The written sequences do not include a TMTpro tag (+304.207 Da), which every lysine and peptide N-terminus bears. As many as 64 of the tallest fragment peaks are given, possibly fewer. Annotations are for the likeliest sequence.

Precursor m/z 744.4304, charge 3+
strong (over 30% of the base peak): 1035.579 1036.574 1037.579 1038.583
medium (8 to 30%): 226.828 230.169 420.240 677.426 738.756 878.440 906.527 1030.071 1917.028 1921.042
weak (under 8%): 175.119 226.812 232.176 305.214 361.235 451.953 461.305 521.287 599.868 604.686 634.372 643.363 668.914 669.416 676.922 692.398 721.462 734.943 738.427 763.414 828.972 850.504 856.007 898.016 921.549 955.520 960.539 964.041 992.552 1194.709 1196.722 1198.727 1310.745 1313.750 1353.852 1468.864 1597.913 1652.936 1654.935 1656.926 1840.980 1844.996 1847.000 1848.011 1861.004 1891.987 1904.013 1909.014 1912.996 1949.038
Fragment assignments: 175.12 -> y1 +R | 721.46 -> y3 +NK | 361.24 -> y3++ | 850.50 -> y4 +E | 921.55 -> y5 +A | 1353.85 -> y6 +K | 677.43 -> y6++ | 1468.86 -> y7 +D | 734.94 -> y7++ | 1597.91 -> y8 +E | 856.01 -> y9++ +L | 906.53 -> y10++ +T | 604.69 -> y10+++ | 420.24 -> b1 +D | 521.29 -> b2 +T | 634.37 -> b3 +L | 763.41 -> b4 +E | 878.44 -> b5 +D | 1310.75 -> b6 +K | 668.91 -> y6-NH3++ | 898.02 -> y10-NH3++ | 738.43 -> prec-H2O+++ | 738.76 -> prec-NH3+++ | 305.21 -> cleaved tag | 669.42 -> y6-NH3++ isotope
Likeliest peptide: DTLEDKAENKR
Confidence: very high
Other candidates: nothing close
Modifications: only the fixed ones
Elemental formula: C77[13C]21H166N20[15N]6O31
Theoretical neutral mass: 2230.2739 Da
Error: -2.0 ppm
Share of listed intensity explained: 28%
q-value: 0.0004
Order not fixed by the main ion series: N9-K10

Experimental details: Cleaved with trypsin. MS used: Orbitrap Fusion Lumos.